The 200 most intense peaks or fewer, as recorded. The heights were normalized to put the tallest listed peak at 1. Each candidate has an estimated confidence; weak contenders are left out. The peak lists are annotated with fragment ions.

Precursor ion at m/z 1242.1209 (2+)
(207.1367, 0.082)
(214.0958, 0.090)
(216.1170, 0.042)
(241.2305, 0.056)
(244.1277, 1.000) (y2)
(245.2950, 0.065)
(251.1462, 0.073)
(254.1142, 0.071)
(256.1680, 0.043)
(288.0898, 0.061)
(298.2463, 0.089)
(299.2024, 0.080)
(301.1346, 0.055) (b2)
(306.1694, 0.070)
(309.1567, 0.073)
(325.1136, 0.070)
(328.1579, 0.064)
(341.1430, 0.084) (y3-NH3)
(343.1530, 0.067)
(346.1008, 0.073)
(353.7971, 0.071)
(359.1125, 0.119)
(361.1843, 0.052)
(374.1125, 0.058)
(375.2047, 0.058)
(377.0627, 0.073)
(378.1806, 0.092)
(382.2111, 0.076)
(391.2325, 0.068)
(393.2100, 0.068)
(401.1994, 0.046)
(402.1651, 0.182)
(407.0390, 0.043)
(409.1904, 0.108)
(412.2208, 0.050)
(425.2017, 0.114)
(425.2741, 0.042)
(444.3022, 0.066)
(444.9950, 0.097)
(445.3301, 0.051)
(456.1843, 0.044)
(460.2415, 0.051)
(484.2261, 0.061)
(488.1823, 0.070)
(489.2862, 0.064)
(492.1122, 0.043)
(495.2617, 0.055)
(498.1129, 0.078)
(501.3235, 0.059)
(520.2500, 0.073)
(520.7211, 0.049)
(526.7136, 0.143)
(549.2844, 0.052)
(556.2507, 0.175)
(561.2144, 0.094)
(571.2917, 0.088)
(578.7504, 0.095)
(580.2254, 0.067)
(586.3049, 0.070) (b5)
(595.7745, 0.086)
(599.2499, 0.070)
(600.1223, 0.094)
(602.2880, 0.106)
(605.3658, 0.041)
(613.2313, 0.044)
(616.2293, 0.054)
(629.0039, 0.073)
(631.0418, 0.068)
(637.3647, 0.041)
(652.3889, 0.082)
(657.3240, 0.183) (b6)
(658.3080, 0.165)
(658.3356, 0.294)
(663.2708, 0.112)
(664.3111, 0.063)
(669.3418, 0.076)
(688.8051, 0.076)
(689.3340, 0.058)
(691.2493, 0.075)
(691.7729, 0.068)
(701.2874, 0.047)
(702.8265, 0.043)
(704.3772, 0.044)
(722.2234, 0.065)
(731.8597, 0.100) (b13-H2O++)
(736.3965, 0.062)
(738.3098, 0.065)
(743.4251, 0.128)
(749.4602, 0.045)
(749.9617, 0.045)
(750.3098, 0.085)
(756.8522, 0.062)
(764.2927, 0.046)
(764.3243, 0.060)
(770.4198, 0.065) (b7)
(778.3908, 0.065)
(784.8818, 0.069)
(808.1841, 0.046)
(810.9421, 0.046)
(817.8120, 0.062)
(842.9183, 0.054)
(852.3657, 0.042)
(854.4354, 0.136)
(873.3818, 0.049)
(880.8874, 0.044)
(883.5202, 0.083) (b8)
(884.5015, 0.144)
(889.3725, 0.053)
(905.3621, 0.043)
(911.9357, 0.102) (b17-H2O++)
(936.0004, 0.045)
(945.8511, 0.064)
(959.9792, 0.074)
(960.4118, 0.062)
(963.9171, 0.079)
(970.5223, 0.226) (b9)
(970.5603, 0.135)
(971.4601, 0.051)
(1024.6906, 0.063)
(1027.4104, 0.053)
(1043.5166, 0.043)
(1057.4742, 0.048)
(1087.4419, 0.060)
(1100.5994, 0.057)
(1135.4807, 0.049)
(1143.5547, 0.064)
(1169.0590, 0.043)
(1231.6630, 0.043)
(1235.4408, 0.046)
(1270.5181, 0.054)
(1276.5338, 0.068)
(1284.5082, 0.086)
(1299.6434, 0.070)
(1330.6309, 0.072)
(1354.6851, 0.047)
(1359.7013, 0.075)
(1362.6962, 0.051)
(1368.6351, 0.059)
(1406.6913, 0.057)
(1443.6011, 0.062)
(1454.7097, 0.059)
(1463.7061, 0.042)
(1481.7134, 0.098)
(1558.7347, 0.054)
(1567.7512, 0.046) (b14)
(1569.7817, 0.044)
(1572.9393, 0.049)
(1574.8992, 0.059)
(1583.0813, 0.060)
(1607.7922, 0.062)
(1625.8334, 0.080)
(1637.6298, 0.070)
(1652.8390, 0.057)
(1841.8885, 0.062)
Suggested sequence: HYTIAALLSPYSYSTTAVVSNPQ, moderate, 70%
Precursor neutral mass: 2482.227 Da

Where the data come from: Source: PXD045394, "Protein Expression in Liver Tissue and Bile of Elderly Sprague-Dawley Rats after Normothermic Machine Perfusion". Sample organism: Rattus norvegicus. Sample conditions: strain: Sprague-Dawley; material: liver tissue. Enzyme used for proteolysis: trypsin. Spectra were acquired on impact II.